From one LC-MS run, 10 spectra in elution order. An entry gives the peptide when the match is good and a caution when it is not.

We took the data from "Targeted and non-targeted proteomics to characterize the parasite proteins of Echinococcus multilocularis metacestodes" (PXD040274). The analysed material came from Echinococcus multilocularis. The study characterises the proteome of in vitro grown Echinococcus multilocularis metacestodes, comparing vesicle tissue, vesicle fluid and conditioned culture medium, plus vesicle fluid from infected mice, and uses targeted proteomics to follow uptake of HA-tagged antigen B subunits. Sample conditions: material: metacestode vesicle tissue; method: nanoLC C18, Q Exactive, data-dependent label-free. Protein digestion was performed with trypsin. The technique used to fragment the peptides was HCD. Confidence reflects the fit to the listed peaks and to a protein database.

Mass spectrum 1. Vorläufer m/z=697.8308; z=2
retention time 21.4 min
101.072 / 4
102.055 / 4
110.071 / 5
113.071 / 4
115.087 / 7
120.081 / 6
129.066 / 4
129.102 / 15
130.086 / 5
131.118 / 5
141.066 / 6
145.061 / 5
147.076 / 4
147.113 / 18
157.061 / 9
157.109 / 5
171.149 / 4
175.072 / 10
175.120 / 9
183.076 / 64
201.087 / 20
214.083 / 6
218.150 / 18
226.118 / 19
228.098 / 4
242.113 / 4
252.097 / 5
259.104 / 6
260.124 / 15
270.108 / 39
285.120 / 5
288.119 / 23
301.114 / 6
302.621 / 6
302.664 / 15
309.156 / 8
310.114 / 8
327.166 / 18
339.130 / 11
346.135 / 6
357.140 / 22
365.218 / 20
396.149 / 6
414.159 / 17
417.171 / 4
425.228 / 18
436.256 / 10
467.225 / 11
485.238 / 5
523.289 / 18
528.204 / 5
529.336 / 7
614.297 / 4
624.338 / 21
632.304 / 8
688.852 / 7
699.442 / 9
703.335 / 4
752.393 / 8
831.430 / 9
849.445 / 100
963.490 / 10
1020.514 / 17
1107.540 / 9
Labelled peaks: 101.072 = immonium Q, 102.055 = a1, 120.081 = immonium F, 129.102 = y1-H2O, 130.086 = y1-NH3, 145.061 = internal SG, 147.076 = internal SS-CO, 147.113 = y1, 157.061 = internal SS-H2O, 175.072 = internal SS, 183.076 = b2-H2O, 201.087 = b2, 218.150 = y2, 226.118 = internal PQ, 259.104 = internal SGN, 260.124 = a3, 270.108 = b3-H2O, 288.119 = b3, 309.156 = internal PQT-H2O, 327.166 = internal PQT, 346.135 = internal SSGN, 357.140 = b4-H2O, 365.218 = y3, 414.159 = b5-H2O, 425.228 = y8++, 436.256 = y4, 485.238 = internal PQTSA, 523.289 = y5, 528.204 = b6-H2O, 624.338 = y6, 632.304 = internal PQTSAF, 752.393 = y7, 831.430 = y8-H2O, 849.445 = y8, 963.490 = y9, 1020.514 = y10, 1107.540 = y11
First choice: [+42.0106]-SASSGNPQTSAFAK
ID confidence: 0.99
Mass error: -0.2 ppm | Matched intensity: 78% | Protein match: vesicle-fusing ATPase (EmuJ_000471600, A0A068XZ47) | Position in protein: 2-15

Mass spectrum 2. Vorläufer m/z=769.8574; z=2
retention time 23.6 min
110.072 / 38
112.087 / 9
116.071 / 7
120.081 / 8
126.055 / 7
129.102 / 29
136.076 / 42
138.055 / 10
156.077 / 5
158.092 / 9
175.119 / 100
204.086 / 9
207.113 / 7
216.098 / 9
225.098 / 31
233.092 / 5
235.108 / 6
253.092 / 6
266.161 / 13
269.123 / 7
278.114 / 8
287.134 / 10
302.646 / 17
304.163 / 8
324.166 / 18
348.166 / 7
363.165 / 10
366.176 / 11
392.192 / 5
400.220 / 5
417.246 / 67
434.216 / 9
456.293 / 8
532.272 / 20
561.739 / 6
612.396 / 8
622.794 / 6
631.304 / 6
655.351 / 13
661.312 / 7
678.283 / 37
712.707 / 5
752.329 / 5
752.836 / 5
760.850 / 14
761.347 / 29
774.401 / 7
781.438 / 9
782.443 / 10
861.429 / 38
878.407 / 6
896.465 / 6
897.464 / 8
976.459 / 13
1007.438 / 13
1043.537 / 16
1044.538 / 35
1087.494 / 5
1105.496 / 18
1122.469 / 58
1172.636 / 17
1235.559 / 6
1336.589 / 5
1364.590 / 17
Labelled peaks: 112.087 = immonium R-NH3, 136.076 = immonium Y, 158.092 = y1-NH3, 175.119 = y1, 278.114 = b2, 287.134 = y2-NH3, 304.163 = y2, 400.220 = y3-NH3, 417.246 = y3, 434.216 = b3, 532.272 = y4, 561.739 = b9++, 622.794 = y10-NH3++, 631.304 = y10++, 661.312 = y5, 678.283 = b5, 760.850 = parent-H2O++, 761.347 = parent-NH3++, 774.401 = y6, 861.429 = y7, 878.407 = b7, 976.459 = y8, 1007.438 = b8, 1087.494 = y9-H2O, 1105.496 = y9, 1122.469 = b9, 1235.559 = b10, 1364.590 = b11
First choice: YNREDSLEDLER
ID confidence: 0.99
Mass error: -0.4 ppm | Matched intensity: 58% | Protein match: Transmembrane 9 superfamily member (EmuJ_000042800, A0A087VWY3) | Position in protein: 198-209

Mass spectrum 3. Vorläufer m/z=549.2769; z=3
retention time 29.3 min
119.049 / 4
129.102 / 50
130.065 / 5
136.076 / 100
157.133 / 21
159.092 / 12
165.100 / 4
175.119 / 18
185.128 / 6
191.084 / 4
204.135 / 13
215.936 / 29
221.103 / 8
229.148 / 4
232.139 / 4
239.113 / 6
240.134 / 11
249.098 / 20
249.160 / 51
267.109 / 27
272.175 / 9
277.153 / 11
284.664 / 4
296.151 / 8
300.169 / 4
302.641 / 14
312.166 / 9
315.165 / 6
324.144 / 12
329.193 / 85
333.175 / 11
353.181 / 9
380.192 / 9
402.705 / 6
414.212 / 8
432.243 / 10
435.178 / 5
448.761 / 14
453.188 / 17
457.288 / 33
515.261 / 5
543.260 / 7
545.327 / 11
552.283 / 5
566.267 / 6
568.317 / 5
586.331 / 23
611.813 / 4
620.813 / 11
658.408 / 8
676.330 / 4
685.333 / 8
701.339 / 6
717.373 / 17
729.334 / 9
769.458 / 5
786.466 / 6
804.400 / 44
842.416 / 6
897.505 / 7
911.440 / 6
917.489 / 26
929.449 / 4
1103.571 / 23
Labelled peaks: 136.076 = immonium Y, 159.092 = immonium W, 165.100 = y3++, 175.119 = y1, 229.148 = y4++, 232.139 = y2, 239.113 = internal EH-CO, 249.098 = internal EH-H2O, 249.160 = a2, 267.109 = internal EH, 272.175 = internal WL-CO, 277.153 = b2, 284.664 = y5-H2O++, 296.151 = internal HW-CO, 300.169 = internal WL, 312.166 = y3-NH3, 324.144 = internal HW, 329.193 = y3, 380.192 = internal LEH, 402.705 = y7++, 414.212 = y10+++, 435.178 = internal EHW-H2O, 453.188 = internal EHW, 457.288 = y4, 515.261 = a4, 543.260 = b4, 552.283 = y9++, 566.267 = internal LEHW, 568.317 = y5-H2O, 586.331 = y5, 611.813 = y10-H2O++, 620.813 = y10++, 676.330 = y11-H2O++, 685.333 = y11++, 701.339 = a5, 717.373 = y6, 729.334 = b5, 804.400 = y7, 842.416 = b6, 911.440 = b7-H2O, 917.489 = y8, 929.449 = b7, 1103.571 = y9
First choice: YLEHWLSMEKPGR
ID confidence: 0.99
Mass error: +0.4 ppm | Matched intensity: 73%
Another precursor seems to contribute: ALQQLLVEGK, charge 2, m/z 549.83; its peaks: 185.128 = b2, 204.135 = y2, 333.175 = y3, 432.243 = y4, 545.327 = y5, 658.408 = y6, 786.466 = y7

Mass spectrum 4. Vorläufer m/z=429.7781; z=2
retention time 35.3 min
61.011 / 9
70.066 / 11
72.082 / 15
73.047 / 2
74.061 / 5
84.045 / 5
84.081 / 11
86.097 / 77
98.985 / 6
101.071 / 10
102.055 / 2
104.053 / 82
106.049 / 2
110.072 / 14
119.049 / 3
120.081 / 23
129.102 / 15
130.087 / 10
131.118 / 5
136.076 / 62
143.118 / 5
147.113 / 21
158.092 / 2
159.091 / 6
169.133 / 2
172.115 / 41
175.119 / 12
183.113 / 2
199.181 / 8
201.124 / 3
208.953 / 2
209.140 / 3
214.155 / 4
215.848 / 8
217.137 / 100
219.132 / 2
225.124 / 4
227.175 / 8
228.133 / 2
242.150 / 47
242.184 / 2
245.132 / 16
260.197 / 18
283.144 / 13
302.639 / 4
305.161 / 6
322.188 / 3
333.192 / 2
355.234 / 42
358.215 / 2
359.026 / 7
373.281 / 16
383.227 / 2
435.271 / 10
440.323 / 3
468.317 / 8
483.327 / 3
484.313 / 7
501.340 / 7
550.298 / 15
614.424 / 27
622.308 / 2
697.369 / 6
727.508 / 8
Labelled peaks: 84.045 = immonium Q-NH3, 84.081 = immonium K-NH3, 86.097 = immonium L/I, 101.071 = immonium Q, 104.053 = immonium M, 129.102 = y1-H2O, 130.087 = y1-NH3, 147.113 = y1, 199.181 = internal LL-CO, 214.155 = internal LQ-CO, 217.137 = a2, 227.175 = internal LL, 242.150 = internal LQ, 242.184 = y2-H2O, 245.132 = b2, 260.197 = y2, 355.234 = internal LLQ, 358.215 = b3, 373.281 = y3, 468.317 = internal LLQI, 483.327 = y4-H2O, 484.313 = y4-NH3, 501.340 = y4, 614.424 = y5, 727.508 = y6
First choice: MLLQILK
ID confidence: 0.99
Mass error: +0.9 ppm | Matched intensity: 63% | Protein match: Annexin (EmuJ_000193700, A0A087W0H7) | Position in protein: 174-180

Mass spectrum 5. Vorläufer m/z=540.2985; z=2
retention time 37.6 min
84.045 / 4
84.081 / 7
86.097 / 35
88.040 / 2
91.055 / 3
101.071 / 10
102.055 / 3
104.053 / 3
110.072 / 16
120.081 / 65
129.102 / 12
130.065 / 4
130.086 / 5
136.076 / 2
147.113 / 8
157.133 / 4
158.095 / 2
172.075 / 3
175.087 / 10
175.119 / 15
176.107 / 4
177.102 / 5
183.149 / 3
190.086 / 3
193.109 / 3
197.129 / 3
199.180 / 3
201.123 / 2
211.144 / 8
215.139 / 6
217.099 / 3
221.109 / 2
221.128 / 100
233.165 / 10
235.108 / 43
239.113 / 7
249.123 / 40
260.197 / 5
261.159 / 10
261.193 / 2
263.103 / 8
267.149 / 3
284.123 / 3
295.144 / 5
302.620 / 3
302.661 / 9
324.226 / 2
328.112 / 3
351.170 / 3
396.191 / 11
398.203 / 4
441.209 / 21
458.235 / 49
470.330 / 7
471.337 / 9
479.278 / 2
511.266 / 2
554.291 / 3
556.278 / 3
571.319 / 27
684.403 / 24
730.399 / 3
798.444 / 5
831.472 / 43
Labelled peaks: 84.045 = immonium E-H2O, 86.097 = immonium L/I, 102.055 = immonium E, 120.081 = immonium F, 158.095 = y1-NH3, 175.119 = y1, 183.149 = internal LP-CO, 211.144 = internal LP, 221.109 = y4-NH3++, 221.128 = a2, 233.165 = internal FL-CO, 249.123 = b2, 261.159 = internal FL, 267.149 = internal FF-CO, 284.123 = internal PGE, 295.144 = internal FF, 324.226 = internal LLP, 396.191 = b3, 441.209 = y4-NH3, 458.235 = y4, 554.291 = y5-NH3, 571.319 = y5, 684.403 = y6, 831.472 = y7
First choice: TFFLLPGER
ID confidence: 0.99
Mass error: +1.2 ppm | Matched intensity: 67%

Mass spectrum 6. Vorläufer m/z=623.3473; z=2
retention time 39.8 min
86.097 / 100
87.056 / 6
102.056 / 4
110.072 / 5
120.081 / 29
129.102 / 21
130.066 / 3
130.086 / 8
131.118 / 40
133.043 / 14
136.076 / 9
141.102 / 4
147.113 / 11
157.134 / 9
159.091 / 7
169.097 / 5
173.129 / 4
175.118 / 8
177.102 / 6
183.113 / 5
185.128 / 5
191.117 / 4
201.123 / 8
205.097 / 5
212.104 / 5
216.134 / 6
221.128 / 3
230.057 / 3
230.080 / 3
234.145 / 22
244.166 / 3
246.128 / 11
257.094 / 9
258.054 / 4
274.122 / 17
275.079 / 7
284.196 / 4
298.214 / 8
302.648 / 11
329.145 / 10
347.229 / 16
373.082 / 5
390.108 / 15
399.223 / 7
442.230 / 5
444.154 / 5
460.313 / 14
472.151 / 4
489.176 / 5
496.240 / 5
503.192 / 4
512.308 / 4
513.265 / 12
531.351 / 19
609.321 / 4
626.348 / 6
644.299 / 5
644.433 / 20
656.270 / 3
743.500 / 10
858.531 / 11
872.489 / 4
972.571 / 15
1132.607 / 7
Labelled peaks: 86.097 = immonium L/I, 87.056 = immonium N, 129.102 = y1-H2O, 130.086 = y1-NH3, 133.043 = immonium C(cam), 147.113 = y1, 157.134 = internal LA-CO, 173.129 = internal LS-CO, 183.113 = internal LS-H2O, 185.128 = internal LA, 201.123 = internal LS, 216.134 = y2-H2O, 234.145 = y2, 246.128 = a2, 274.122 = b2, 275.079 = internal C[+57.0215]N, 284.196 = internal VLA, 298.214 = internal LAL, 329.145 = internal NDV, 347.229 = y3, 390.108 = internal C[+57.0215]ND, 399.223 = internal DVLA, 442.230 = internal NDVL, 460.313 = y4, 489.176 = internal C[+57.0215]NDV, 503.192 = b4, 531.351 = y5, 644.433 = y6, 743.500 = y7, 858.531 = y8, 972.571 = y9, 1132.607 = y10
First choice: IC[+57.0215]NDVLALLSK
ID confidence: 0.99
Mass error: +0.2 ppm | Matched intensity: 65%

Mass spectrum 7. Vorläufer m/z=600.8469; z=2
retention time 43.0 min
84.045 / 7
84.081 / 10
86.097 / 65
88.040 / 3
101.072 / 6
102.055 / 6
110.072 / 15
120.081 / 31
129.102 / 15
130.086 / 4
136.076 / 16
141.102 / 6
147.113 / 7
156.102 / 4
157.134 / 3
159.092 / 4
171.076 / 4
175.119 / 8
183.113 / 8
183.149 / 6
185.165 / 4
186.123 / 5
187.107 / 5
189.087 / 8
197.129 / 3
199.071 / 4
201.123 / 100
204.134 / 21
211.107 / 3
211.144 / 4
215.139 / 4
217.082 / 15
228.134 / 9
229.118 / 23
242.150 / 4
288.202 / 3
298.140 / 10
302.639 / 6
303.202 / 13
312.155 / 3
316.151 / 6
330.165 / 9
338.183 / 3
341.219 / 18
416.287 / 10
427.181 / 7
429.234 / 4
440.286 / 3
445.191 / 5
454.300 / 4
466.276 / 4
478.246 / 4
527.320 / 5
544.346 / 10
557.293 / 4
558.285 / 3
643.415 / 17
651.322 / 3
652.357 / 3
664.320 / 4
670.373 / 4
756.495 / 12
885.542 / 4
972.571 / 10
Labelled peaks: 84.045 = immonium E-H2O, 84.081 = immonium K-NH3, 86.097 = immonium L/I, 88.040 = a1, 101.072 = immonium Q, 102.055 = immonium E, 129.102 = y1-H2O, 130.086 = y1-NH3, 147.113 = y1, 186.123 = y2-H2O, 187.107 = y2-NH3, 189.087 = internal SE-CO, 199.071 = internal SE-H2O, 201.123 = a2, 204.134 = y2, 211.107 = b2-H2O, 217.082 = internal SE, 228.134 = internal VQ, 229.118 = b2, 242.150 = internal QL, 298.140 = b3-H2O, 303.202 = y3, 312.155 = internal LSE-H2O, 316.151 = b3, 330.165 = internal LSE, 341.219 = internal IVQ, 416.287 = y4, 427.181 = b4-H2O, 429.234 = internal SEIV, 440.286 = internal VQLV, 445.191 = b4, 454.300 = internal IVQL, 527.320 = y5-NH3, 544.346 = y5, 643.415 = y6, 756.495 = y7, 885.542 = y8, 972.571 = y9
First choice: DLSEIVQLVGK
ID confidence: 0.99
Mass error: +2.6 ppm | Matched intensity: 75% | Protein match: H(+)-transporting two-sector ATPase (EmuJ_000183100, A0A087W0E8) | Position in protein: 491-501

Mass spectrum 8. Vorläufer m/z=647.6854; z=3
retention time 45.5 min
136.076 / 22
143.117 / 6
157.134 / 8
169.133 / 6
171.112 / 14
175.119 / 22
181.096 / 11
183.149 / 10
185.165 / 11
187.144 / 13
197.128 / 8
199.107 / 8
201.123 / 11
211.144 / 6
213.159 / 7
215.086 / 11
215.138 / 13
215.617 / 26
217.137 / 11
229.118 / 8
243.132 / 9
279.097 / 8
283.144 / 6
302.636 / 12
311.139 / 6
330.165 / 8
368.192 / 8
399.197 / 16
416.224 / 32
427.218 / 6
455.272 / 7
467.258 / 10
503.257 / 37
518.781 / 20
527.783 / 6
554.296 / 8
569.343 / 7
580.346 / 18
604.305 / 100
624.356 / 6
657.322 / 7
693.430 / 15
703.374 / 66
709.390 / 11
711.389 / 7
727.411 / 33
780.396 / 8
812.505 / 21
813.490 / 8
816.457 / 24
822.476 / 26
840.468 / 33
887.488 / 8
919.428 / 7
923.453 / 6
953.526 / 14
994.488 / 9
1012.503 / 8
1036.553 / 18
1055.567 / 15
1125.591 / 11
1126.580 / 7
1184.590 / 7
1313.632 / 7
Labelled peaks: 175.119 = y1, 183.149 = a2, 185.165 = internal VL-CO, 201.123 = internal VT, 211.144 = b2, 213.159 = internal VL, 215.138 = internal LE-CO, 243.132 = internal LE, 368.192 = internal PGVN, 399.197 = y4-NH3, 416.224 = y4, 467.258 = internal PGVNV, 503.257 = y5, 580.346 = b6, 604.305 = y6, 693.430 = b7, 703.374 = y7, 816.457 = y8, 822.476 = b8, 887.488 = y9, 1036.553 = b10-H2O, 1125.591 = b11
First choice: IPGVNVLEMTAIVTSPSGR
ID confidence: 0.99
Mass error: -2.9 ppm | Matched intensity: 51% | Protein match: Filamin (EmuJ_000716400, A0A068YBP2) | Position in protein: 2093-2111

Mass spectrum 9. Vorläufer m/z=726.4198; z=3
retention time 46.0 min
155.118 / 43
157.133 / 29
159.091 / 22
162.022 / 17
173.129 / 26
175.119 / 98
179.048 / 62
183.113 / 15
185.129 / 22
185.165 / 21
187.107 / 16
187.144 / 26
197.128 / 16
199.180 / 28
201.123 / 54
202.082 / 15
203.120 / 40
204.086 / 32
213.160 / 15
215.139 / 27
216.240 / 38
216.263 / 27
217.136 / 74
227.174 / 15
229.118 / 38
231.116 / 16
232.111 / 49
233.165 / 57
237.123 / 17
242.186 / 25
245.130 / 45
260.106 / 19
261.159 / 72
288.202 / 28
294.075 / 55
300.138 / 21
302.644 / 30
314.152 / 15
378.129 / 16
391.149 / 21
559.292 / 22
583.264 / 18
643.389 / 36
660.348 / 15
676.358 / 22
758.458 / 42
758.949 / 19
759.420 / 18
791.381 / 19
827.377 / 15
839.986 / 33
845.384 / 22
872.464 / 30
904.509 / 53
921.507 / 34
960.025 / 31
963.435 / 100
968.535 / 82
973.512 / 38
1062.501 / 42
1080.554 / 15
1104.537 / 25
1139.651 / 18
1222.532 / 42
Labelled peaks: 175.119 = y1, 242.186 = b2, 758.458 = y13++, 839.986 = y14++, 904.509 = y15++, 960.025 = y16-NH3++, 968.535 = y16++, 1139.651 = y10-NH3
First choice: LKQEYFLVAATIQDIIRR
ID confidence: 0.45
Also possible: LKQEYFLVAATLQDIIRR (confidence 0.45)
The I/L forms fit the peaks equally well.

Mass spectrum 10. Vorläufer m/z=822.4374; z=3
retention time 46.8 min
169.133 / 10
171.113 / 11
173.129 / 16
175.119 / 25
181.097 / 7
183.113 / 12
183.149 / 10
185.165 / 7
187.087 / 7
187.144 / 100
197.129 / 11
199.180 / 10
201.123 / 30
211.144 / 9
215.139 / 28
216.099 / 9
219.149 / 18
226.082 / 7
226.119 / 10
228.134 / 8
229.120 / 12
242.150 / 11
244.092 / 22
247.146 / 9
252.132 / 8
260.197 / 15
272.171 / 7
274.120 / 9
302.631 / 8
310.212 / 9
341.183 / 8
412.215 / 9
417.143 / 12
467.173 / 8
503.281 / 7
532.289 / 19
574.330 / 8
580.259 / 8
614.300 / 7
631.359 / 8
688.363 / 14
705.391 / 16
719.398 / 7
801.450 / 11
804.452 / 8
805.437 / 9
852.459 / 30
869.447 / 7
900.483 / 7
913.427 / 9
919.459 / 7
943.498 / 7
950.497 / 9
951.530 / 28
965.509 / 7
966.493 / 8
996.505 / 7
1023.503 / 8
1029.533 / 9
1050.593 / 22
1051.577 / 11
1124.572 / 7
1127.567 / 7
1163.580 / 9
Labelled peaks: 169.133 = a2, 175.119 = y1, 197.129 = b2, 310.212 = b3, 688.363 = y6-NH3, 705.391 = y6, 852.459 = y7, 900.483 = b8, 951.530 = y8, 1029.533 = b9, 1050.593 = y9
First choice: VPLVTEFNEESAVVVFSSDIKR
ID confidence: 0.90
Mass error: +2.2 ppm | Matched intensity: 22% | Protein match: Protein disulfide-isomerase (EmuJ_000094600, A0A087VY02) | Position in protein: 230-251